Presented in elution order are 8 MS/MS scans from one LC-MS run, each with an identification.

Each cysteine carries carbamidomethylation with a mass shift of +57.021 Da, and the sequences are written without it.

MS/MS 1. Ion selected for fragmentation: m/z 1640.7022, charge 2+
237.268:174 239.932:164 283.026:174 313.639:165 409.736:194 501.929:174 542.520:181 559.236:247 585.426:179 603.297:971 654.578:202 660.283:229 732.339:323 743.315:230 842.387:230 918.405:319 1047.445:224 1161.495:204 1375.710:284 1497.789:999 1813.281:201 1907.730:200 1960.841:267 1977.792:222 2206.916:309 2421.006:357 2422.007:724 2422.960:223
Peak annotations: 603.297 [y5]; 732.339 [y6 +E]; 918.405 [y8 +GE]; 1047.445 [y9 +E]; 1161.495 [y10 +N]; 1977.792 [y17]; 2421.006 [y21]; 559.236 [b5]; 660.283 [b6 +T]; 743.315 [b7-H2O]; 842.387 [b8-H2O]; 2422.007 [y21 iso1]
Match: TDVNETTVNTDIAEEEETQNEGEEPTEEK (prob. 90%)
Modified residues: none; Bond coverage: 9 of 28; From protein: Slr0962 protein (slr0962, P72852); Protein positions: 443-471; Residues whose order the peaks leave open: T1-E5, T7-V8, N9-I12, A13-Q19, G22-E23, P25-K29

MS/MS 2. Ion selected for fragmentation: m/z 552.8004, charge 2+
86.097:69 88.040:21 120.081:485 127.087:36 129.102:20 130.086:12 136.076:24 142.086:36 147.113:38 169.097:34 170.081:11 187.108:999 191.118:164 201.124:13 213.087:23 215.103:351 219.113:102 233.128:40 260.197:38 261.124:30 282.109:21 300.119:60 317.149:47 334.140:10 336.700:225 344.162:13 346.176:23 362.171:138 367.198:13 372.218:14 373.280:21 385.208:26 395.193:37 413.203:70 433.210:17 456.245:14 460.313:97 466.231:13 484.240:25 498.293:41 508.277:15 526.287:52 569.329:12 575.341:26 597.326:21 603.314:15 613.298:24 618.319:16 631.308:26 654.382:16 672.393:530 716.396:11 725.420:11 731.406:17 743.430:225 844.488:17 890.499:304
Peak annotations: 147.113 [y1 +K]; 260.197 [y2 +L]; 373.280 [y3 +L]; 460.313 [y4 +S]; 575.341 [y5 +D]; 672.393 [y6 +P]; 336.700 [y6++]; 743.430 [y7 +A]; 372.218 [y7++]; 890.499 [y8 +F]; 215.103 [b2 +DV]; 362.171 [b3 +F]; 433.210 [b4 +A]; 129.102 [y1-H2O]; 130.086 [y1-NH3]; 654.382 [y6-H2O]; 725.420 [y7-H2O]; 344.162 [b3-H2O]; 88.040 [a1]; 187.108 [a2]; 169.097 [internal-AP]; 191.118 [internal-FA-CO]; 201.124 [internal-SL]; 213.087 [internal-PD]; 219.113 [internal-FA]; 282.109 [internal-PDS-H2O]; 300.119 [internal-PDS]; 413.203 [internal-PDSL]; 526.287 [internal-PDSLL]; 86.097 [L/I immonium]; 120.081 [F immonium]
Match: DVFAPDSLLK (prob. 99%)
Modified residues: none; Bond coverage: 8 of 9; From protein: Slr1852 protein (slr1852, P73603); Protein positions: 175-184; Residues whose order the peaks leave open: D1-V2

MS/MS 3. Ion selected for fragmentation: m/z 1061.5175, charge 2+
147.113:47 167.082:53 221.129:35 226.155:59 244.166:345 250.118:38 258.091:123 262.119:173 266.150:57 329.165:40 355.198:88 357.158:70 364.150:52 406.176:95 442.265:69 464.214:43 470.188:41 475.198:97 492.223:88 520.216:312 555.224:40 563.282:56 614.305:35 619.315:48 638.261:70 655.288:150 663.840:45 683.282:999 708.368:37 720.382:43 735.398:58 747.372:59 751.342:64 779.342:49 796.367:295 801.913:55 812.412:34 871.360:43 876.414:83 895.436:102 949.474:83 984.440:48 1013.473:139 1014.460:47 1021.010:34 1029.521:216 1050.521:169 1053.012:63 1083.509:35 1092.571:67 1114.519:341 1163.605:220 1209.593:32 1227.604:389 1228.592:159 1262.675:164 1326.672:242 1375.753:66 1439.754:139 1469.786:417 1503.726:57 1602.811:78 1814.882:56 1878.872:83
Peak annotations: 147.113 [y1 +K]; 244.166 [y2 +P]; 619.315 [y5 +VM(ox)E]; 747.372 [y6 +Q]; 876.414 [y7 +E]; 1013.473 [y8 +H]; 1114.519 [y9 +T]; 1227.604 [y10 +I]; 614.305 [y10++]; 1326.672 [y11 +V]; 663.840 [y11++]; 1439.754 [y12 +L]; 720.382 [y12++]; 406.176 [b3 +(pyro)-QFF]; 520.216 [b4 +N]; 683.282 [b5 +Y]; 796.367 [b6 +L]; 895.436 [b7 +V]; 1503.726 [b12]; 1878.872 [b15 +VM(ox)E]; 226.155 [y2-H2O]; 355.198 [y3-H2O]; 812.412 [y7-CH4SO]; 949.474 [y8-CH4SO]; 1050.521 [y9-CH4SO]; 1163.605 [y10-CH4SO]; 1209.593 [y10-H2O]; 1262.675 [y11-CH4SO]; 1375.753 [y12-CH4SO]; 779.342 [b6-NH3]; 1814.882 [b15-CH4SO]; 492.223 [a4]; 655.288 [a5]; 1029.521 [precursor-CH4SO++]; 1053.012 [precursor-NH3++]; 262.119 [internal-FN]
Match: (pyro)-QFFNYLVITHEQVM(ox)EPK (prob. 99%)
Modified residues: cyclisation to pyroglutamate on the N-terminus and oxidation on M14; Bond coverage: 12 of 16; From protein: Sll1762 protein (sll1762, P73643); Protein positions: 363-379; Residues whose order the peaks leave open: Q1-F3, V13-E15

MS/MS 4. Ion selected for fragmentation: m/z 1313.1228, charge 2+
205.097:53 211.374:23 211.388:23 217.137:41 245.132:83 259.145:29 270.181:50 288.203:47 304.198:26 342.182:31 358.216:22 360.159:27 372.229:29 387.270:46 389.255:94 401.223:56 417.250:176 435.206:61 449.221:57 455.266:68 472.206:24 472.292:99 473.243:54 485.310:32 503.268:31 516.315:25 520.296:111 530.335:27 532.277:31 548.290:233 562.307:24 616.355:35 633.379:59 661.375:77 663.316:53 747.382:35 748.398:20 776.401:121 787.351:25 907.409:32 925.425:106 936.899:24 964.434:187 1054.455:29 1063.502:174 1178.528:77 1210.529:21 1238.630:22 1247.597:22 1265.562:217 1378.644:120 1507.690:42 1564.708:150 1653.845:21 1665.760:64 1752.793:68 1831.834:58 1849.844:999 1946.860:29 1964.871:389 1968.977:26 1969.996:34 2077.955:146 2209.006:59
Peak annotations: 288.203 [y2 +LR]; 387.270 [y3 +V]; 516.315 [y4 +E]; 747.382 [y6 +CA]; 907.409 [y7 +C]; 964.434 [y8 +G]; 1063.502 [y9 +V]; 1178.528 [y10 +D]; 1265.562 [y11 +S]; 1378.644 [y12 +I]; 1507.690 [y13 +E]; 1564.708 [y14 +G]; 1665.760 [y15 +T]; 1752.793 [y16 +S]; 1849.844 [y17 +P]; 925.425 [y17++]; 1964.871 [y18 +D]; 2077.955 [y19 +I]; 2209.006 [y20 +M]; 205.097 [b2 +FG]; 417.250 [b4 +VL]; 548.290 [b5 +M]; 661.375 [b6 +I]; 776.401 [b7 +D]; 1247.597 [b12]; 1831.834 [y17-H2O]; 1946.860 [y18-H2O]; 389.255 [a4]; 520.296 [a5]; 633.379 [a6]; 217.137 [internal-LM-CO]; 245.132 [internal-LM]; 270.181 [internal-GVL]; 358.216 [internal-LMI]; 360.159 [internal-MID]; 401.223 [internal-GVLM]; 472.206 [internal-PSTGE]; 473.243 [internal-LMID]
Match: FGVLMIDPSTGEISDVGCCAEVLR (prob. 99%)
Modified residues: only the fixed ones; Bond coverage: 19 of 23; From protein: ATP-dependent proteinase BsgA (sll0195, Q55701); Protein positions: 49-72; Residues whose order the peaks leave open: F1-G2, V3-L4, C19-A20, L23-R24

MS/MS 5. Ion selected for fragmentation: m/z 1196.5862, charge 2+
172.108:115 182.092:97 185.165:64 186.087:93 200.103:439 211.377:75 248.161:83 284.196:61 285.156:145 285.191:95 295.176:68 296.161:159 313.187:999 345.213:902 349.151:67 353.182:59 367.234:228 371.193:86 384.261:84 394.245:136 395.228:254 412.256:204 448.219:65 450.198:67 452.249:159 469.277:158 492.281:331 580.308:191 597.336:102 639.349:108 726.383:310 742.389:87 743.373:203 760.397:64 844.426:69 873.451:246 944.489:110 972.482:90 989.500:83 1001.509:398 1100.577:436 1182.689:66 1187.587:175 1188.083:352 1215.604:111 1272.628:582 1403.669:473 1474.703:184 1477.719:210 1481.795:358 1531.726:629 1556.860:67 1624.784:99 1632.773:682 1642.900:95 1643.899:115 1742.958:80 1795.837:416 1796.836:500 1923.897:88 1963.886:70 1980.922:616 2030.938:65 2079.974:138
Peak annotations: 248.161 [y2 +TK]; 345.213 [y3 +P]; 492.281 [y4 +F]; 639.349 [y5 +F]; 726.383 [y6 +S]; 873.451 [y7 +F]; 944.489 [y8 +A]; 1001.509 [y9 +G]; 1100.577 [y10 +V]; 1215.604 [y11 +D]; 1272.628 [y12 +G]; 1403.669 [y13 +M]; 1474.703 [y14 +A]; 1531.726 [y15 +G]; 1632.773 [y16 +T]; 1795.837 [y17 +Y]; 1923.897 [y18 +Q]; 1980.922 [y19 +G]; 2079.974 [y20 +V]; 200.103 [b2 +QA]; 313.187 [b3 +L]; 412.256 [b4 +V]; 469.277 [b5 +G]; 597.336 [b6 +Q]; 760.397 [b7 +Y]; 989.500 [b10 +TGA]; 1963.886 [y19-NH3]; 182.092 [b2-H2O]; 295.176 [b3-H2O]; 296.161 [b3-NH3]; 394.245 [b4-H2O]; 395.228 [b4-NH3]; 452.249 [b5-NH3]; 580.308 [b6-NH3]; 742.389 [b7-H2O]; 743.373 [b7-NH3]; 844.426 [b8-NH3]; 972.482 [b10-NH3]; 2030.938 [b20-NH3]; 172.108 [a2]; 285.191 [a3]; 384.261 [a4]; 1187.587 [precursor-H2O++]; 1188.083 [precursor-NH3++]; 186.087 [internal-GQ]; 284.196 [internal-ALV]; 285.156 [internal-VGQ]; 349.151 [internal-GQY]; 448.219 [internal-VGQY]; 450.198 [internal-GQYT]; 1796.836 [y17 iso1]
Match: QALVGQYTGAMGDVGAFSFFPTK (prob. 99%)
Modified residues: none; Bond coverage: 20 of 22; From protein: Pleiotropic regulatory protein (degT, P74668); Protein positions: 183-205; Residues whose order the peaks leave open: Q1-A2, T22-K23

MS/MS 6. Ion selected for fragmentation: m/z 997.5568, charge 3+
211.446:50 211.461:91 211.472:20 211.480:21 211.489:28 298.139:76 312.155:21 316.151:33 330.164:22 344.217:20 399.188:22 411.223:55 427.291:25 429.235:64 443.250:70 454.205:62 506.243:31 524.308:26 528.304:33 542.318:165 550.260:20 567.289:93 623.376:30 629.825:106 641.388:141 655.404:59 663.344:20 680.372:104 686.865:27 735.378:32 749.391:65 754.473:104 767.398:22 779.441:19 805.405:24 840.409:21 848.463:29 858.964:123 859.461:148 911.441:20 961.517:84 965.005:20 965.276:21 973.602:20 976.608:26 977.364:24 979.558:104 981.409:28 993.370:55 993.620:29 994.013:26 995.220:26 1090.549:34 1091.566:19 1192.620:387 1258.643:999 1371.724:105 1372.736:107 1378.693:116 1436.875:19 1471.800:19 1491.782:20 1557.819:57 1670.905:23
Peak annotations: 961.517 [y8]; 1090.549 [y9 +E]; 1258.643 [y11 +PA]; 629.825 [y11++]; 1371.724 [y12 +I]; 1557.819 [y14 +SV]; 1670.905 [y15 +L]; 316.151 [b3 +VDT]; 429.235 [b4 +L]; 542.318 [b5 +I]; 641.388 [b6 +V]; 754.473 [b7 +I]; 298.139 [b3-H2O]; 411.223 [b4-H2O]; 524.308 [b5-H2O]; 623.376 [b6-H2O]; 312.155 [internal-DTL-H2O]; 330.164 [internal-DTL]; 399.188 [internal-PAET]; 427.291 [internal-TLIV]; 443.250 [internal-DTLI]; 454.205 [internal-PNNQ]; 567.289 [internal-PNNQL]; 680.372 [internal-PNNQLL]; 1372.736 [y12 iso1]
Match: VDTLIVIPNNQLLSVIPAETPLQEAFR (prob. 90%)
Modified residues: none; Bond coverage: 11 of 26; From protein: Cell division protein FtsZ (ftsZ, P73456); Protein positions: 213-239; Residues whose order the peaks leave open: V1-T3, P8-L12, S14-V15, P17-A18, T20-R27

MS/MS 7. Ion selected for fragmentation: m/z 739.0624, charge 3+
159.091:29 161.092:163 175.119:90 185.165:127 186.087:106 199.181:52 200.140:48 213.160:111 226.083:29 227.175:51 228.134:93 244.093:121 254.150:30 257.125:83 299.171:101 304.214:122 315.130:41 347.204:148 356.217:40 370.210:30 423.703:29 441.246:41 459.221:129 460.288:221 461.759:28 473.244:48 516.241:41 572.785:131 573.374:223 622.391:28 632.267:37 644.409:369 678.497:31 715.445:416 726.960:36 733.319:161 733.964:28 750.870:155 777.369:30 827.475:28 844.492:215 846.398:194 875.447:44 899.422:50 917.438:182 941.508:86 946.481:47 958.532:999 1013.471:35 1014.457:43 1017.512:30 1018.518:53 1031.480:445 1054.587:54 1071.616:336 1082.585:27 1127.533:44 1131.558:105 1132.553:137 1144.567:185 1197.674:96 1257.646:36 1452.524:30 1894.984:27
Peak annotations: 175.119 [y1 +R]; 347.204 [y3 +TA]; 460.288 [y4 +L]; 573.374 [y5 +I]; 644.409 [y6 +A]; 715.445 [y7 +A]; 844.492 [y8 +E]; 958.532 [y9 +N]; 1071.616 [y10 +L]; 733.319 [b8]; 846.398 [b9 +L]; 917.438 [b10 +A]; 1031.480 [b11 +N]; 1144.567 [b12 +L]; 1257.646 [b13 +L]; 941.508 [y9-NH3]; 1054.587 [y10-NH3]; 899.422 [b10-H2O]; 1013.471 [b11-H2O]; 1014.457 [b11-NH3]; 1127.533 [b12-NH3]; 228.134 [a3]; 186.087 [internal-AN]; 199.181 [internal-LL-CO]; 226.083 [internal-NE-H2O]; 227.175 [internal-LL]; 244.093 [internal-NE]; 299.171 [internal-LAN]; 315.130 [internal-NEA]
Match: TPGFSGADLANLLNEAAILTAR (prob. 95%)
Modified residues: none; Bond coverage: 13 of 21; From protein: ATP-dependent zinc metalloprotease FtsH 2 (ftsH2, Q55700); Protein positions: 373-394; Residues whose order the peaks leave open: T1-D8, T20-A21

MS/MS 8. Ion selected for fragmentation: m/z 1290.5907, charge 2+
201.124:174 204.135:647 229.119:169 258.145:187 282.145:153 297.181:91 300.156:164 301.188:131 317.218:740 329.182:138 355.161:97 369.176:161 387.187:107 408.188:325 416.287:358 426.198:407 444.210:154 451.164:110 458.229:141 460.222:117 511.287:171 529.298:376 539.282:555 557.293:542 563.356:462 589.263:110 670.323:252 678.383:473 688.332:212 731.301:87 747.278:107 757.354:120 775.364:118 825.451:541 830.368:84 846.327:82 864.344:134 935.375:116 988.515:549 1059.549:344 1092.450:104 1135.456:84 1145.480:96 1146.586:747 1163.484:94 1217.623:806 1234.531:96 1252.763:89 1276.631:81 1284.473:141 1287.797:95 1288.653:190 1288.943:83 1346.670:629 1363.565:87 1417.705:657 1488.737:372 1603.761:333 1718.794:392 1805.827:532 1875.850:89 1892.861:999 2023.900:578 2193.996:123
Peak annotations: 204.135 [y2 +GK]; 317.218 [y3 +I]; 416.287 [y4 +V]; 563.356 [y5 +F]; 678.383 [y6 +D]; 825.451 [y7 +F]; 988.515 [y8 +Y]; 1059.549 [y9 +A]; 1146.586 [y10 +S]; 1217.623 [y11 +A]; 1346.670 [y12 +E]; 1417.705 [y13 +A]; 1488.737 [y14 +A]; 1603.761 [y15 +D]; 1718.794 [y16 +D]; 1805.827 [y17 +S]; 1892.861 [y18 +S]; 2023.900 [y19 +M]; 2193.996 [y21 +GL]; 229.119 [b2 +EV]; 300.156 [b3 +A]; 387.187 [b4 +S]; 444.210 [b5 +G]; 557.293 [b6 +L]; 688.332 [b7 +M]; 775.364 [b8 +S]; 1092.450 [b11 +SDD]; 1163.484 [b12 +A]; 1234.531 [b13 +A]; 1363.565 [b14 +E]; 282.145 [b3-H2O]; 369.176 [b4-H2O]; 426.198 [b5-H2O]; 539.282 [b6-H2O]; 670.323 [b7-H2O]; 757.354 [b8-H2O]; 1145.480 [b12-H2O]; 201.124 [a2]; 529.298 [a6]; 258.145 [internal-VAS]; 329.182 [internal-ASGL]
Match: EVASGLMSSDDAAEASAYFDFVIGK (prob. 99%)
Modified residues: none; Bond coverage: 22 of 24; From protein: Allophycocyanin alpha chain (apcA, Q01951); Protein positions: 135-159; Residues whose order the peaks leave open: E1-V2, G24-K25

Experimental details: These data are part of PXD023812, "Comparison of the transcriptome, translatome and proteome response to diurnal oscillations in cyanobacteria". The sample under study is from Synechocystis sp. PCC 6803 substr. GT-I. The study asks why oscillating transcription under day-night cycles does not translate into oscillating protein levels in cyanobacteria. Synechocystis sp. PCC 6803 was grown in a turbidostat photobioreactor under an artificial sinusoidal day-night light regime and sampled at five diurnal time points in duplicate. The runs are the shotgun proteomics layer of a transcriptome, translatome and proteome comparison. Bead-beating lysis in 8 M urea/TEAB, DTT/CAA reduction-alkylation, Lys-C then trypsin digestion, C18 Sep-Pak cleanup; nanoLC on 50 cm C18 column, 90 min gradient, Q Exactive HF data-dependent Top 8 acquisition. Protease: trypsin. MS instrument: Q Exactive HF | fragmentation: HCD.